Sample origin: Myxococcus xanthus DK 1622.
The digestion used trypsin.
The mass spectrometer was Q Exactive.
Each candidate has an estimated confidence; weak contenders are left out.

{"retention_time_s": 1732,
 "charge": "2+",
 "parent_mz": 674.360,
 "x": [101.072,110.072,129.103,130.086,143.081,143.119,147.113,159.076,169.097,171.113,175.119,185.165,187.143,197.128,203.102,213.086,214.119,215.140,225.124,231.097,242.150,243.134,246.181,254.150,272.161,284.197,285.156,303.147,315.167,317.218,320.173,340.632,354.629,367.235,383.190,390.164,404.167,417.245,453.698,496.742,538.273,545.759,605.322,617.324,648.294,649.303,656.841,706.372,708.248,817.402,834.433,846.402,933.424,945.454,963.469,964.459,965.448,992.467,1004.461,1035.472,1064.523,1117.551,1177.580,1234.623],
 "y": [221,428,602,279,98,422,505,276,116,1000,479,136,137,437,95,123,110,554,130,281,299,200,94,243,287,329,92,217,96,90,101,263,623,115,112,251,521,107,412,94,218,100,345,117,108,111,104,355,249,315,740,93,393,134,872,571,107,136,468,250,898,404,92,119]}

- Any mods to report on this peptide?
  Modifications to report: none.

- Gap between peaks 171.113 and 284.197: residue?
  The two peaks differ by 113.084; this matches leucine or isoleucine (L/I), residue mass 113.084.

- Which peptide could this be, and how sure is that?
  1) LGLTEQTNSSAVK (prob. 0.99)

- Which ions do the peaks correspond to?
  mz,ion
101.072,immonium Q
129.103,y(1)-H2O
130.086,y(1)-NH3
143.119,a(2)
147.113,y(1)
171.113,b(2)
246.181,y(2)
254.150,internal GLT-H2O
272.161,internal GLT
284.197,b(3)
317.218,y(3)
367.235,b(4)-H2O
390.164,internal TNSS
605.322,y(6)
706.372,y(7)
817.402,y(8)-NH3
834.433,y(8)
945.454,y(9)-H2O
963.469,y(9)
1064.523,y(10)
1234.623,y(12)

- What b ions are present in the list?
  b2 and b3.